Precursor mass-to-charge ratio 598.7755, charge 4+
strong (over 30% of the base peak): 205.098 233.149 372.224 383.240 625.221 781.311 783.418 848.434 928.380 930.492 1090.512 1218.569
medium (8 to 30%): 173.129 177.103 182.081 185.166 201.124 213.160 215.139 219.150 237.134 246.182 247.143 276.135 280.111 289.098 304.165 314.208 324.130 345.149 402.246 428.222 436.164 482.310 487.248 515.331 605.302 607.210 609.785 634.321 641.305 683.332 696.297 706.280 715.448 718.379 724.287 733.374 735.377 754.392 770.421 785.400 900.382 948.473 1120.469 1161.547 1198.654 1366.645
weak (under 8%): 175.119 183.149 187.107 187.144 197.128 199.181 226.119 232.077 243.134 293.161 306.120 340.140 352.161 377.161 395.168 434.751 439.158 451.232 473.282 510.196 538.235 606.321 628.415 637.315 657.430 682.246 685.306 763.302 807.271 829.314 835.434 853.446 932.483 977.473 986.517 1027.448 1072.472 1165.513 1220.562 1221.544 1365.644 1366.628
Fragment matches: y_2 246.182 | y_3 383.240 | y_4 482.310 | y_6 783.418 | y_7 930.492 | y_8 1090.512 | y_9 1161.547 | y_10 1218.569 | y_10 2+ 609.785 | y_11 1365.644 | y_11 2+ 683.332 | b_3 324.130 | b_4 395.168 | b_5 510.196 | b_6 625.221 | b_7 724.287 | b_8 781.311 | b_9 928.380 | b_10 1027.448 | y_4-NH3 2+ 233.149 | b_3-H2O 306.120 | b_4-H2O 377.161 | b_6-H2O 607.210 | b_7-H2O 706.280 | b_8-H2O 763.302 | a_7 696.297 | a_9 900.382 | int GF-CO 177.103 | int GF 205.098 | int FV-CO 219.150 | int AC[Carbamidomethyl] 232.077 | int VH 237.134 | int FV 247.143 | int FGA 276.135 | int GAC[Carbamidomethyl] 289.098 | int VGF 304.165 | int DVH 352.161 | int FGAC[Carbamidomethyl] 436.164 | int DHAD 439.158 | int GFVF 451.232
Ranked matches: {"ADHADDVGFVFGAC[Carbamidomethyl]FWDVHVK": "99%"}
Precursor error: -0.6 ppm
Matched intensity: 59%
Cleavages seen: 16 of 20
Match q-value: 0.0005
Protein: Carboxylic ester hydrolase (ces2a, Q08BF1)
Position in protein: 455-475
Protein's organism: Danio rerio

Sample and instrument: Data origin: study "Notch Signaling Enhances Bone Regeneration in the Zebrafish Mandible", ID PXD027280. Species sampled: Danio rerio. Sample details: material: regenerating mandible tissue. The protease here was trypsin. Instrument of acquisition: Q Exactive HF. Charge deconvolution was applied to those fragments whose charge was readable.